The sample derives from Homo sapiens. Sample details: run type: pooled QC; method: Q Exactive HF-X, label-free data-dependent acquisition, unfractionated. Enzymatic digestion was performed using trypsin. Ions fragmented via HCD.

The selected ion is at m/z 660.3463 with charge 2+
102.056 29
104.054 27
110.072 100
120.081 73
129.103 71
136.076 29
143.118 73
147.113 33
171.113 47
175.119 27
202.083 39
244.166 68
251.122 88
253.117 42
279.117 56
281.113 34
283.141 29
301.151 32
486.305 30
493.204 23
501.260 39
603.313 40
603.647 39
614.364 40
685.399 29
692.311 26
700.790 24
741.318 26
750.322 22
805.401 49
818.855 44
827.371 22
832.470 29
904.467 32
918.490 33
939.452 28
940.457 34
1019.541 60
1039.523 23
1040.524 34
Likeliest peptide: NSVTLIW[+31.9898]TEPK (good)
Modifications: dioxidation on W7; Formula: C59H94N14O20; Precursor error: +0.9 ppm; Cleavages seen: 5 of 10; Protein's organism: Homo sapiens; Neutral mass: 1318.678 Da
Matched peaks: 102.056: E immonium, 129.103: y(1)-H2O, 147.113: y(1), 202.083: b(2), 244.166: y(2), 283.141: b(3)-H2O, 301.151: b(3), 918.490: y(7), 1019.541: y(8)